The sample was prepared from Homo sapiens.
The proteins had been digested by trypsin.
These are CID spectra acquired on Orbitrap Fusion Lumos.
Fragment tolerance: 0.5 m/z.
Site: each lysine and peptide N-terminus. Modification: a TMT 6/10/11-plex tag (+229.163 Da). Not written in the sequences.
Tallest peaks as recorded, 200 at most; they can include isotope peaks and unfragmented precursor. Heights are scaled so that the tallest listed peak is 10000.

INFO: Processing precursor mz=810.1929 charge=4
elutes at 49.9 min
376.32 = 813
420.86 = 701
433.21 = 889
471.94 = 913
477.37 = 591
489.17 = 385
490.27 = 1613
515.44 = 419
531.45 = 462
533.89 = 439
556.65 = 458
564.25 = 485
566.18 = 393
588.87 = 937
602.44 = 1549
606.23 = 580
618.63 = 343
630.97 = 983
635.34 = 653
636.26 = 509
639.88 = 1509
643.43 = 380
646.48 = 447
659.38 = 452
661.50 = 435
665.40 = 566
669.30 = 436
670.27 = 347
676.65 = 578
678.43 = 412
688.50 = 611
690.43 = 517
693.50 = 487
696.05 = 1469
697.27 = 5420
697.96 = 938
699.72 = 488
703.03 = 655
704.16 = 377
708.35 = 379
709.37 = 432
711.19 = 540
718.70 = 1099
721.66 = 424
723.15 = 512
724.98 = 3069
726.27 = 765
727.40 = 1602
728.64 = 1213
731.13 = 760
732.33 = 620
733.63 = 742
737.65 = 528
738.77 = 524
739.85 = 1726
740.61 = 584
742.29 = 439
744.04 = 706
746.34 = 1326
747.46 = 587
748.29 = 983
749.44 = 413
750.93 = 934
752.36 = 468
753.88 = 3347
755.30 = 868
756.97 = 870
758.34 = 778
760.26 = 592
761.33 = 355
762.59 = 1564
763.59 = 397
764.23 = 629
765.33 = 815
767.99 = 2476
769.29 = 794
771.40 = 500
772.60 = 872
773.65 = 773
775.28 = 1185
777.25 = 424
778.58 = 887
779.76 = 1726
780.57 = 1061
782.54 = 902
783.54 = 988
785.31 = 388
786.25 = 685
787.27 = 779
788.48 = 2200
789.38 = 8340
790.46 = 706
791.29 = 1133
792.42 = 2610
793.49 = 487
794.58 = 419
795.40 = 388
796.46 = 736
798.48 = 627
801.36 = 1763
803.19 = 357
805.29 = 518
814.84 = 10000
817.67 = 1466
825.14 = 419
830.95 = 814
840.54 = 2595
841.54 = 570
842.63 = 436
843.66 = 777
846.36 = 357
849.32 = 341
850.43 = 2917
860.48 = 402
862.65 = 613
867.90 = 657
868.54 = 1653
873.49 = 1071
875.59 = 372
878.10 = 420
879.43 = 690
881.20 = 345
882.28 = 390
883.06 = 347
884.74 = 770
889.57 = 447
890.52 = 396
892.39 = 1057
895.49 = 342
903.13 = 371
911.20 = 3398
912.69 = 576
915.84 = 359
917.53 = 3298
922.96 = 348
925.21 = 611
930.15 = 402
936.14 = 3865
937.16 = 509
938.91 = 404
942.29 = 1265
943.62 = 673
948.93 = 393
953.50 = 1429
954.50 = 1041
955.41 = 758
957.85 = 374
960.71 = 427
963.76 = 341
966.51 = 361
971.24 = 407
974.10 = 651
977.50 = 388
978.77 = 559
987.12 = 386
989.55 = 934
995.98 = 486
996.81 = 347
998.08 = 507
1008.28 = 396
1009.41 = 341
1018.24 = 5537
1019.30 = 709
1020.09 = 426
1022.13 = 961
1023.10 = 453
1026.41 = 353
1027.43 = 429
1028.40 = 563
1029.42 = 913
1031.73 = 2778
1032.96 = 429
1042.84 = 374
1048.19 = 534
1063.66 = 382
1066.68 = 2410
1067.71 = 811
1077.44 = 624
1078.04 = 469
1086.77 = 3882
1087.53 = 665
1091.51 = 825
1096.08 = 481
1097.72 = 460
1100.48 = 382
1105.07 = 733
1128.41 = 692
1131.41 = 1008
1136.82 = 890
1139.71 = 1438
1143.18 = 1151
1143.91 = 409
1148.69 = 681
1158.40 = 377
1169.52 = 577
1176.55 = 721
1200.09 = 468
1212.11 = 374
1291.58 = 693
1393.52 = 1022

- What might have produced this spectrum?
  1. ITSPVLIIHGTEDEVIDFSHGLALFER (confident, 99%)

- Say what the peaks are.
  564.25 = y4; 635.34 = y5; 748.29 = y6; 471.94 = y8²⁺; 1029.42 = y9; 1176.55 = y10; 588.87 = y10²⁺; 1291.58 = y11; 989.55 = y17²⁺; 1018.24 = y18²⁺; 1086.77 = y19²⁺; 724.98 = y19³⁺; 1143.18 = y20²⁺; 762.59 = y20³⁺; 727.40 = b5; 840.54 = b6; 953.50 = b7; 1066.68 = b8; 602.44 = b9²⁺; 630.97 = b10²⁺; 917.53 = b15²⁺; 1031.73 = b17²⁺; 892.39 = b23³⁺; 433.21 = y3-H2O; 788.48 = y7-NH3; 1139.71 = b19-H2O²⁺; 749.44 = y6 iso1; 841.54 = b6 iso1; 954.50 = b7 iso1; 1067.71 = b8 iso1

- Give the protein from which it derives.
  Alpha/beta hydrolase domain-containing protein 17B (ABHD17B, Q5VST6), residues 223 to 249.

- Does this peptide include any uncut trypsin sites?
  Zero.

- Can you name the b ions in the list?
  b5, b6, b7, b8, b9, b10, b15, b17 and b23.